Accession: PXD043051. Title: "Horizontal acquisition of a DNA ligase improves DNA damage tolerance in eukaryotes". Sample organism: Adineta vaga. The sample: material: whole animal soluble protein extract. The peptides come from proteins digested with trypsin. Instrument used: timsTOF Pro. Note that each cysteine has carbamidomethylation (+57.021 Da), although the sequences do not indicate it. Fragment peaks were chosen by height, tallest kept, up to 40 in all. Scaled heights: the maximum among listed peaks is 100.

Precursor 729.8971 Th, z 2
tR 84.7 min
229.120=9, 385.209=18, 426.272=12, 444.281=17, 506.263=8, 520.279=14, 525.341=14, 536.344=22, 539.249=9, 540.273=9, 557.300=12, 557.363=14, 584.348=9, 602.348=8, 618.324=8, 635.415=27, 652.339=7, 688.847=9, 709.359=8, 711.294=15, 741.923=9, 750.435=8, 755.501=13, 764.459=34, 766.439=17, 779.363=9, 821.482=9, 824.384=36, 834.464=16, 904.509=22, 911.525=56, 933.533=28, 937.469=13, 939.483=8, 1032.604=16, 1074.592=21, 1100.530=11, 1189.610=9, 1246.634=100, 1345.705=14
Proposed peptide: IVGDYFEVLLYK
ID confidence: 0.99
Modifications: none
Chemical formula: C72H107N13O19
Calculated monoisotopic mass: 1457.7806 Da
Precursor error: -0.7 ppm
Intensity explained: 51%
Observed mass: 1457.780 Da
Order not fixed by the main ion series: L9-K12
Fragment assignments:
internal EV: 229.120
b4: 385.209
y4: 536.344
internal YFEV: 539.249
y5: 635.415
y6: 764.459
b7: 824.384
y7: 911.525
y8: 1074.592
y9: 1189.610
y10: 1246.634
y11: 1345.705